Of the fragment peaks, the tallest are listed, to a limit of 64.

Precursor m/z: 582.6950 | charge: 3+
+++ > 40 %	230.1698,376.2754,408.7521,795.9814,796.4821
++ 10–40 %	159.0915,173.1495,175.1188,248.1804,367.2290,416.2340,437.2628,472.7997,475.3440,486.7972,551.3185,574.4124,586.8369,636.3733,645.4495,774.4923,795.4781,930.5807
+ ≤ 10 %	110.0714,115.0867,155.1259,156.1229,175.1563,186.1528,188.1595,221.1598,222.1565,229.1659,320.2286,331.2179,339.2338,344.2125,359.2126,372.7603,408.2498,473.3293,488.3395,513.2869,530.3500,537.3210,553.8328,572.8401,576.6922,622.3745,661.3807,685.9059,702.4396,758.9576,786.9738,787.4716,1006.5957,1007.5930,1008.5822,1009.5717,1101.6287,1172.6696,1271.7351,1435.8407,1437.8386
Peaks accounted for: 376.2754 is y_1, 475.3440 is y_2, 574.4124 is y_3, 645.4495 is y_4, 774.4923 is y_5, 930.5807 is y_7, 344.2125 is b_1, 408.7521 is b_3^2, 437.2628 is b_4^2, 486.7972 is b_5^2, 1101.6287 is b_6, 551.3185 is b_6^2, 1172.6696 is b_7, 586.8369 is b_7^2, 1271.7351 is b_8, 636.3733 is b_8^2, 685.9059 is b_9^2, 576.6922 is parent-H2O^3, 230.1698 is cleaved tag
Shortlist:
* (tmt)-NK(tmt)DGVEAVVK(tmt)	0.99
Modifications: a TMT 6/10/11-plex tag on the N-terminus, a TMT 6/10/11-plex tag on K2 and a TMT 6/10/11-plex tag on K10
Theoretical neutral mass: 1745.0656 Da
Mass error: -1.4 ppm
Matched intensity: 49%
Bond coverage: 8 of 9
Neutral mass: 1745.063 Da
Residues whose order the peaks leave open: K2-D3

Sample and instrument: Peptides were produced with trypsin as the protease. Recorded with HCD fragmentation (instrument: Q Exactive).